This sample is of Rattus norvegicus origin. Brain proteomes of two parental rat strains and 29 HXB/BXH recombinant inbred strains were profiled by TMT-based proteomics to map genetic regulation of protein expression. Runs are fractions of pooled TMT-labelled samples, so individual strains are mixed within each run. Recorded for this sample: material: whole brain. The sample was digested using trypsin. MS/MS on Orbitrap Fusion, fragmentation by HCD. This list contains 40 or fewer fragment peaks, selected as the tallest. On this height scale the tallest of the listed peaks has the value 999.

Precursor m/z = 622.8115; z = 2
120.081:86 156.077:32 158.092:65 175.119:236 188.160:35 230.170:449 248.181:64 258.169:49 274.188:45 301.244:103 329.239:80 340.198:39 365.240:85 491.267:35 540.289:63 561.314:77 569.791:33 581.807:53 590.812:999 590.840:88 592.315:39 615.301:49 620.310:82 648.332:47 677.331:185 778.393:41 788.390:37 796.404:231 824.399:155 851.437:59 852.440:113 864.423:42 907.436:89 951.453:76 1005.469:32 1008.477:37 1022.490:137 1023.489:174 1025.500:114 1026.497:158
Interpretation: [TMT6plex]-SSSEGFM[Oxidation]VR
Estimated probability: 0.99
Theoretical neutral mass: 1243.6070 Da; Precursor mass error: +1.2 ppm; Bond coverage: 6 of 8; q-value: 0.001; Neutral mass: 1243.608 Da
Peak assignments: 120.081 [imm(F)] | 158.092 [y1-NH3+] | 175.119 [y1+] | 230.170 [intact tag] | 274.188 [y2+] | 491.267 [b3+] | 561.314 [y5-CH4SO+] | 590.812 [parent-CH4SO++] | 592.315 [a4+] | 620.310 [b4+] | 677.331 [b5+] | 796.404 [a6+] | 824.399 [b6+] | 864.423 [y8-CH4SO+] | 907.436 [b7-CH4SO+]